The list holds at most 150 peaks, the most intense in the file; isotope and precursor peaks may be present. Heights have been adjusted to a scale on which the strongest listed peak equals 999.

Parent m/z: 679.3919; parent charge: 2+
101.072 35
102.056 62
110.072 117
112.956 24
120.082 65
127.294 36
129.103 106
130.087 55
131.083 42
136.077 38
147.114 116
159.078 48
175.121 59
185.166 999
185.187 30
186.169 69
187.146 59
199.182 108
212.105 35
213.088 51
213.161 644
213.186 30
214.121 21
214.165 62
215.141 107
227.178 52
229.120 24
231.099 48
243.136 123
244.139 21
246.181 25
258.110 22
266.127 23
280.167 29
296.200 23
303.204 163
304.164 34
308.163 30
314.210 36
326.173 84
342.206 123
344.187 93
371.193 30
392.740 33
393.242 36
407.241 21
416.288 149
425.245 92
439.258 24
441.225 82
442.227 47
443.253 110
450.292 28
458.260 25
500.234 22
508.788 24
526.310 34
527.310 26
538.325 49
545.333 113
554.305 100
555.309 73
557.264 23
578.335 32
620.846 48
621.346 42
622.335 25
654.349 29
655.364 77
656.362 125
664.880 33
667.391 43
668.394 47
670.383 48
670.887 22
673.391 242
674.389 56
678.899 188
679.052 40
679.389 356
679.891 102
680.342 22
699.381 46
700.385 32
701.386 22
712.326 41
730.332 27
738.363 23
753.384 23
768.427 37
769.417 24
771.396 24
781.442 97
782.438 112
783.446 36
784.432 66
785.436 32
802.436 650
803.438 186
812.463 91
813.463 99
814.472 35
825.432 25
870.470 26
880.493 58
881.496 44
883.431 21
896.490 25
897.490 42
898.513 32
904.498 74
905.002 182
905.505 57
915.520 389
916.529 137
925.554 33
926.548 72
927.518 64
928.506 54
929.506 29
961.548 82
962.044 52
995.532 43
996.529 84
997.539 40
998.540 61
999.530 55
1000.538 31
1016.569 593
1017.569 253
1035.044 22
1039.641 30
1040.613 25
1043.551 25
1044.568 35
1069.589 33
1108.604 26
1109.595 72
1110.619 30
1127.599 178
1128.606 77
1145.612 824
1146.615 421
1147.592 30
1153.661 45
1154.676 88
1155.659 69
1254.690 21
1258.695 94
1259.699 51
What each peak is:
147.114: y1
246.181: y2
303.204: y3
416.288: y4
545.333: y5
673.391: y6
802.436: y7
915.520: y8
458.260: y8^2+
1016.569: y9
508.788: y9^2+
1145.612: y10
1258.695: y11
213.161: b2
342.206: b3
443.253: b4
129.103: y1-H2O
130.087: y1-NH3
656.362: y6-NH3
784.432: y7-H2O
1127.599: y10-H2O
620.846: y11-H2O^2+
425.245: b4-H2O
538.325: b5-H2O
185.166: a2
314.210: a3
670.383: prec-H2O^2+
679.389: prec^2+
187.146: internal TI-CO
213.088: internal ET-H2O
215.141: internal TI
231.099: internal ET
243.136: internal LE
258.110: internal EQ
326.173: internal LET-H2O
344.187: internal LET
371.193: internal IEQ
500.234: internal IEQE
101.072: imm Q
102.056: imm E
186.169: a2 M+1
214.165: b2 M+1
244.139: internal LE M+1
621.346: y11-H2O^2+ M+1
670.887: prec-H2O^2+ M+1
674.389: y6 M+1
679.891: prec^2+ M+1
785.436: y7-H2O M+1
803.438: y7 M+1
916.529: y8 M+1
1017.569: y9 M+1
1128.606: y10-H2O M+1
1146.615: y10 M+1
1259.699: y11 M+1
Rank 1: VLETIEQELGVK, fairly confident, 90%
Elemental formula: C60H104N14O21 | Monoisotopic mass: 1356.7500 Da | Precursor error: +14.1 ppm | Share of listed intensity explained: 66% | Backbone bonds with an ion: 11 of 11 | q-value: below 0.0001 | From protein: NADH-quinone oxidoreductase subunit E-like (DEACI_0616, A0A8S0WX46) | Observed mass: 1356.769 Da
Likely also present: ILSDRNLLLDVNLIHER (3+, m/z 678.39): y1 175.121, b2 227.178, y2 304.164, y3 441.225, y4 554.305, y5 667.391, b6 699.381, b7 812.463, b8 925.554, y8 995.532, b10 1153.661

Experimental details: The biological source of the sample is Acididesulfobacillus acetoxydans. The sample: strain: DSM 29876; material: cells; medium: anoxic basal medium with glycerol and yeast extract; time: mid-exponential phase; treatment: nitrate as electron acceptor (20 mM nitrate). Enzyme: trypsin. Peptides were fragmented with HCD and the spectra were recorded on Orbitrap Exploris 480.